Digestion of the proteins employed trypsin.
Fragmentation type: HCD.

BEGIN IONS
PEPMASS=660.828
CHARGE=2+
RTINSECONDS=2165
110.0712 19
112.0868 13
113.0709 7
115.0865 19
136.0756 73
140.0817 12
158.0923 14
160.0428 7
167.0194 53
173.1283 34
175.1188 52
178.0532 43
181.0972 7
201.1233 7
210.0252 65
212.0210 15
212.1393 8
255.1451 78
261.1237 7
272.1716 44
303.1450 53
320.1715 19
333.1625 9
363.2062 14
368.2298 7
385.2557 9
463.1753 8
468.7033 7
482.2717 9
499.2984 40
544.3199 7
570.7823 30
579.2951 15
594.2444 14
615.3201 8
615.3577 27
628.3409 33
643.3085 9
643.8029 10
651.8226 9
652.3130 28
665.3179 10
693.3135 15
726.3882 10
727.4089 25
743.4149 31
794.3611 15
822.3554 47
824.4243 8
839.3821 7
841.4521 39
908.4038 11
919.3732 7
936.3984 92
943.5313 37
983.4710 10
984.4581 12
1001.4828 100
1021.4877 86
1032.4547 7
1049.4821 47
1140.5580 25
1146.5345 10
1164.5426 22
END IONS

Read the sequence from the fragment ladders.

Precursor m/z = 660.828, charge = 2+, neutral mass = 1319.641 Da.

Stepping through the y ions from the C-terminus, beginning from water plus a proton (19.018):
y1 175.1188: +156.1010 = R
y2 272.1716: +97.0528 = P
y3 385.2557: +113.0841 = L/I
y4 499.2984: +114.0427 = N
y5 628.3409: +129.0425 = E
y6 727.4089: +99.0680 = V
y7 841.4521: +114.0432 = N
y8 1001.4828: +160.0307 = C(+57.02)
End of the y ladder to MH+: 319.17 = a gap that may be R + Y (this step gives no order)

For the b series, read from the N-terminus and start from a proton (1.007):
b2 320.1715: +319.1642 = a gap that may be R + Y (this step gives no order)
b4 594.2444: +274.0729 = a gap that may be C(+57.02) + N (this step gives no order)
b5 693.3135: +99.0691 = V
b6 822.3554: +129.0419 = E
b7 936.3984: +114.0430 = N
b8 1049.4821: +113.0837 = L/I
b9 1146.5345: +97.0524 = P
MH+ minus water minus the last b ion: 156.10 = R

Combined: <gap 319.1642>C[Carbamidomethyl]NVENLPR. These steps give only the mass of each gap. Any L could be I.

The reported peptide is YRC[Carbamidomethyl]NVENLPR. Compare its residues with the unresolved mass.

319.1642 Da is YR, whose residues add up to 319.164.
Total: 1319.640 Da calculated, 1319.641 Da from the precursor.

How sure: 99%
Ion assignments: 1001.4828 y8, 936.3984 b7, 1021.4877 a8, 255.1451 y2-17, 136.0756 Imm-Y, 303.1450 b2-17, 175.1188 y1, 1049.4821 b8, 822.3554 b6, 272.1716 y2, 499.2984 y4, 841.4521 y7, 628.3409 y5, 570.7823 y9-17^2, 652.3130 p-17^2, 1140.5580 y9-17, 727.4089 y6, 320.1715 b2, 693.3135 b5, 794.3611 a6, 579.2951 y9^2, 594.2444 b4, 158.0923 y1-17, 112.0868 Imm-R-17, 984.4581 y8-17, 908.4038 a7, 1146.5345 b9, 983.4710 y8-18, 665.3179 a5, 385.2557 y3, 482.2717 y4-17, 651.8226 p-18^2, 824.4243 y7-17, 463.1753 b3-17, 468.7033 b7^2, 919.3732 b7-17, 1032.4547 b8-17, 368.2298 y3-17